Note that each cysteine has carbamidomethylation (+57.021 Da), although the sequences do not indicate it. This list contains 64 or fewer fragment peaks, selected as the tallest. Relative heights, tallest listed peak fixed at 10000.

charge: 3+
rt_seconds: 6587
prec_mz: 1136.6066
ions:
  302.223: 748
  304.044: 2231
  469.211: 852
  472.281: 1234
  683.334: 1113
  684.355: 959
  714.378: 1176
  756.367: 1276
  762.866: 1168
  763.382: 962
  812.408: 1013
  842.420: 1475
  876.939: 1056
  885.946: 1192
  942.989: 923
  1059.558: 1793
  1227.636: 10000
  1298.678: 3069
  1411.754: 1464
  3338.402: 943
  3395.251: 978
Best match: LQSHFASAPGTAVQEVFLLLAPAPTFNQPVEK
Assignment confidence: 0.90
Chemical formula: C158H243N39O45 | Error: +1.6 ppm | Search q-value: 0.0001 | Species: Toxoplasma gondii | Observed mass: 3406.798 Da | Order taken from the database: L1-A6, S7-A8, P9-E15, P22-A23, P24-F26, N27-Q28, P29-K32
Annotation: [(1227.636, "y11"), (1298.678, "y12"), (1059.558, "y9"), (842.420, "b8"), (1411.754, "y13"), (472.281, "y4"), (885.946, "b17^2"), (714.378, "y6"), (762.866, "b15^2"), (876.939, "b17-H2O^2"), (812.408, "b16^2"), (684.355, "b6")]

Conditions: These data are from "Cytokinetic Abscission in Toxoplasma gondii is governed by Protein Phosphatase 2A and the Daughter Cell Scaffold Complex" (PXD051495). This one is from Toxoplasma gondii. The study characterizes a predicted protein phosphatase 2A complex (PP2A-2) and Daughter Cell Scaffold proteins needed for cytokinetic abscission in Toxoplasma gondii tachyzoites. Co-immunoprecipitation of epitope-tagged PP2A-A2 (myc) and PP2A-C2 (Ty) from conditional knockdown strains, with the parental DiCre strain as control, was analysed by mass spectrometry to find interacting partners, in one biological replicate; the soluble input fraction was also analysed. The digest was prepared with trypsin. Measurements were performed with Q Exactive HF as the instrument.